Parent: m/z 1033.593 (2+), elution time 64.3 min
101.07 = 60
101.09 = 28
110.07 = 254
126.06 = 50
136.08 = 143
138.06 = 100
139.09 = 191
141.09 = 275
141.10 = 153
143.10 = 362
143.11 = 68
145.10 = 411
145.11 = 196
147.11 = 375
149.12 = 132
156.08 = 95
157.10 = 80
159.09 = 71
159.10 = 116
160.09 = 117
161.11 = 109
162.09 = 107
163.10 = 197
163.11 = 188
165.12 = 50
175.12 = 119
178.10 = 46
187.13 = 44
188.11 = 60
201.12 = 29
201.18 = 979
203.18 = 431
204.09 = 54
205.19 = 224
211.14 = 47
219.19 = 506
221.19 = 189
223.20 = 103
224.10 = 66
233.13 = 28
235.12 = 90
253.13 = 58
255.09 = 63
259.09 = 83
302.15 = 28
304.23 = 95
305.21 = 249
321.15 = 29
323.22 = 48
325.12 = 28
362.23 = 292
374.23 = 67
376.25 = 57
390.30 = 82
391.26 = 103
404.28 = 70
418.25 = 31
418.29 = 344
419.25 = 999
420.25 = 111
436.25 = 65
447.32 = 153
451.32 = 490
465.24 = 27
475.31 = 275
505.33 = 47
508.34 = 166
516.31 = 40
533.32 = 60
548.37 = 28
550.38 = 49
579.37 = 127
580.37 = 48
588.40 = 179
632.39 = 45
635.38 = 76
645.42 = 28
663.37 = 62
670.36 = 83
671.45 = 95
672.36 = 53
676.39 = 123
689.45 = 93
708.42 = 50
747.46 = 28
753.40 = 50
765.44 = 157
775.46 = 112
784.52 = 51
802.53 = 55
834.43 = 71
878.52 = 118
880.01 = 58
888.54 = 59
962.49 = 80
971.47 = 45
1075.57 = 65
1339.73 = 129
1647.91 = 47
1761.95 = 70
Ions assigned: 305.21 intact tag | 391.26 a1 | 419.25 b1 | 451.32 y1 | 508.34 y2 | 516.31 b2 | 579.37 y3 | 635.38 a3 | 663.37 b3 | 708.42 y4 | 765.44 y5 | 834.43 b5 | 878.52 y6 | 962.49 b7 | 1075.57 b8 | 1647.91 y14
Best hit: (+304.21)-NPFGNAGLLLGEAGK(+304.21)
ID confidence: 99%
PTMs: an iTRAQ 8-plex tag on the N-terminus and an iTRAQ 8-plex tag on K15 | Chemical formula: C79[13C]14H152N24[15N]2O26 | Bond coverage: 12 of 14 | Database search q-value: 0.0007 | Protein match: Very long-chain specific acyl-CoA dehydrogenase, mitochondrial (ACADVL, P49748) | Residues: 493-507 | Species: Homo sapiens | Neutral mass: 2065.171 Da | Order taken from the database: G4-N5, A6-G7

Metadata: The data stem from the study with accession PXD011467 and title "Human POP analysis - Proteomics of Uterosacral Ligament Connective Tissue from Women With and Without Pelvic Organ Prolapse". Material from Homo sapiens was analysed. Experimental condition: material: uterosacral ligament connective tissue. Enzyme used for proteolysis: trypsin. Instrument used: Q Exactive.